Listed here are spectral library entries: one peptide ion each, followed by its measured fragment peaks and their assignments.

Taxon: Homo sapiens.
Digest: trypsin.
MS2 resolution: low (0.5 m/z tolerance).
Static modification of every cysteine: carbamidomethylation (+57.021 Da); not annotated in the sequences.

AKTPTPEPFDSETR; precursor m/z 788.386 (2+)
239.05	53	?
240.02	26	?
276.18	114	y2
283.13	60	b3-H2O
284.11	28	?
301.18	43	b3
341.27	120	?
426.66	25	?
438.48	41	?
481.41	70	b5-H2O
492.45	398	y4
493.43	35	y4 13C
516.35	26	?
539.41	189	y9^2+
547.40	25	?
580.98	125	y10-H2O^2+
586.23	34	?
590.05	129	y10^2+
607.27	30	y5
623.48	100	?
624.54	128	?
638.32	216	y11^2+
679.99	484	y12-H2O^2+
680.59	66	?
688.82	467	y12^2+
689.48	156	?
707.50	76	b7-H2O
757.57	177	?
766.81	163	?
769.58	159	?
770.56	176	?
771.59	146	?
778.75	90	?
779.63	270	prec-H2O^2+
832.02	33	?
850.96	88	?
851.57	258	y7
852.56	86	y7 13C
862.56	53	?
973.04	25	?
980.68	35	?
991.56	81	?
1008.21	33	?
1049.92	37	?
1066.47	46	b10-H2O
1067.19	29	?
1077.52	345	y9
1078.59	116	y9 13C
1084.58	216	b10
1085.70	103	b10 13C
1171.72	48	b11
1178.54	88	y10
1179.60	40	y10 13C
1232.63	38	?
1233.70	130	?
1257.78	42	y11-H2O
1275.58	999	y11
1276.71	496	y11 13C
1282.56	37	b12-H2O
1300.68	172	b12
1301.60	65	b12 13C
1358.72	134	y12-H2O
1376.70	245	y12
1377.79	111	y12 13C
Confidence: almost certain, 99%

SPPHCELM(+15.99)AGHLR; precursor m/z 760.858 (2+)
234.96	47	?
264.02	51	b3-H2O
265.10	24	?
281.02	24	?
288.16	31	y2
355.00	27	?
373.14	29	?
374.10	33	?
408.10	28	?
419.40	56	?
458.25	26	?
482.37	37	y4
489.16	26	?
492.01	40	?
505.44	31	?
552.03	48	?
553.34	51	y5
557.81	36	?
620.81	72	?
622.83	68	?
626.26	70	?
636.90	330	?
660.95	96	?
668.91	573	y11^2+
669.88	163	?
717.41	233	y12^2+
728.96	999	?
729.86	320	?
742.29	200	?
743.22	280	?
745.97	117	?
752.37	121	?
813.44	66	y7
821.40	21	b7
822.30	33	?
825.43	24	?
841.45	31	?
846.30	26	?
878.37	26	?
886.28	23	?
905.44	38	?
942.38	98	y8
943.29	37	y8 13C
947.50	33	?
961.82	25	?
1020.51	24	?
1038.56	23	?
1039.41	91	b9
1084.39	29	y9-H2O
1096.32	26	b10
1102.45	208	y9
1103.42	85	y9 13C
1105.31	24	?
1175.70	51	?
1176.54	36	?
1239.51	65	y10
1240.59	101	?
1241.34	33	?
1268.61	27	?
1272.41	34	?
1336.62	116	y11
1337.43	118	y11 13C
1347.59	40	?
1362.68	32	?
Confidence: almost certain, 99%